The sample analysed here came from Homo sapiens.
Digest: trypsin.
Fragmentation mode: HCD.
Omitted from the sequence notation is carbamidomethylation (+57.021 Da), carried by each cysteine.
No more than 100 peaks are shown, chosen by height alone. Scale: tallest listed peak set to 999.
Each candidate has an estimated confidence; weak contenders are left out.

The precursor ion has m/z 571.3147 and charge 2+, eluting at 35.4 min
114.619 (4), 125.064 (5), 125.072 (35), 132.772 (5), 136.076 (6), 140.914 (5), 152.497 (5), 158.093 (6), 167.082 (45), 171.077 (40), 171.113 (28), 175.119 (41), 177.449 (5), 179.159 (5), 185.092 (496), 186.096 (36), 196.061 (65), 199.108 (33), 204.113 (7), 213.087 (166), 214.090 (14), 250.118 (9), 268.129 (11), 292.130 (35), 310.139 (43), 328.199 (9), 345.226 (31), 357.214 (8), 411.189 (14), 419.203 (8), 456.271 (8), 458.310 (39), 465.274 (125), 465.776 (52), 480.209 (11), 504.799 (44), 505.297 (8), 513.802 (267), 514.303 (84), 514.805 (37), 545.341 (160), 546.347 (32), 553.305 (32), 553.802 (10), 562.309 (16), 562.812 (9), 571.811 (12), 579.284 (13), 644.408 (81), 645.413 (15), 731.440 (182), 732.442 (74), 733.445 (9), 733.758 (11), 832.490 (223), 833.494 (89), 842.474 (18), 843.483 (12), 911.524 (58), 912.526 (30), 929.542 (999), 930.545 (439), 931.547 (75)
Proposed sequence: DPPTSVSLGLR
Probability correct: 99%
Modifications: none
Calculated monoisotopic mass: 1140.6139 Da
Source protein: Protein phosphatase EYA1 (EYA1, Q99502)
Fragment ions: 929.542 -> y9, 185.092 -> a2, 930.545 -> y9 isotope, 513.802 -> y10^2+, 832.490 -> y8, 731.440 -> y7, 213.087 -> b2, 545.341 -> y5, 465.274 -> y9^2+, 833.494 -> y8 isotope, 514.303 -> y10^2+ isotope, 644.408 -> y6, 931.547 -> y9 2nd isotope, 732.442 -> y7 isotope, 911.524 -> y9-18, 465.776 -> y9^2+ isotope, 504.799 -> y10-18^2+, 310.139 -> b3, 175.119 -> y1, 458.310 -> y4, 514.805 -> y10^2+ 2nd isotope, 186.096 -> a2 isotope, 292.130 -> b3-18, 199.108 -> int(PT), 546.347 -> y5 isotope, 345.226 -> y3, 912.526 -> y9-18 isotope, 171.113 -> int(LG), 562.309 -> parent-18^2+, 645.413 -> y6 isotope, 411.189 -> b4, 214.090 -> b2 isotope, 579.284 -> b6-18, 480.209 -> b5-18, 328.199 -> y3-17, 733.445 -> y7 2nd isotope, 562.812 -> parent-18^2+ isotope, 505.297 -> y10-18^2+ isotope, 357.214 -> int(VSLG), 456.271 -> y9-18^2+, 158.093 -> y1-17